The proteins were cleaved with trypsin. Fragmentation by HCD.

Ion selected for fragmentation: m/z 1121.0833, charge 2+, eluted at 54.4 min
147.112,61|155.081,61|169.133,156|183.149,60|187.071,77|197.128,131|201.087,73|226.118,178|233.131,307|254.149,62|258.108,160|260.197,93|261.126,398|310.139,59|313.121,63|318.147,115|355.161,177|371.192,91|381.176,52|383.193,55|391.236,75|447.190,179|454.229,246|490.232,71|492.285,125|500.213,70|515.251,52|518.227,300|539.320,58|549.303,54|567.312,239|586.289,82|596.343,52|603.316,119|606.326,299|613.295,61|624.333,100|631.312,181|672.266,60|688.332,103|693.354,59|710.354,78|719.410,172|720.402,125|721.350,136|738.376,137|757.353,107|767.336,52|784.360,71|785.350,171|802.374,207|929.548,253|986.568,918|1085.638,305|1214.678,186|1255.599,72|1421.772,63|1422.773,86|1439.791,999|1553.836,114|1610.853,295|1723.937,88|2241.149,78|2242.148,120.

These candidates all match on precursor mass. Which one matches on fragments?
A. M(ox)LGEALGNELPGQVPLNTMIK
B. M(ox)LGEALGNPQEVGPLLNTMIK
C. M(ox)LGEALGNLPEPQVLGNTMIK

(B)
A count of matched b and y ions gives 18 for A, 23 for B and 17 for C.

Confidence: confident, 99%
Ions assigned: y1 (147.11); int GP (155.08); int GE (187.07); b2-CH4SO (197.13); int EA (201.09); int PQ (226.12); a2 (233.13); b3-CH4SO (254.15); int QE (258.11); y2 (260.20); b2 (261.13); b3 (318.15); int PQE (355.16); int LGEA (371.19); b4-CH4SO (383.19); y3 (391.24); b4 (447.19); b5-CH4SO (454.23); a5 (490.23); y4 (492.29); b5-H2O (500.21); b5 (518.23); int PLLNT (539.32); b6-CH4SO (567.31); a6 (603.32); y5 (606.33); b6-H2O (613.30); b7-CH4SO (624.33); b6 (631.31); b7 (688.33); y6 (719.41); y13++ (720.40); b8-CH4SO (738.38); b8-H2O (784.36); b8-NH3 (785.35); b8 (802.37); y8 (929.55); y9 (986.57); y10 (1085.64); y11 (1214.68); b12 (1255.60); y13-H2O (1421.77); y13-NH3 (1422.77); y13 (1439.79); y14 (1553.84); y15 (1610.85); y16 (1723.94); p (2241.15); p isotope (2242.15)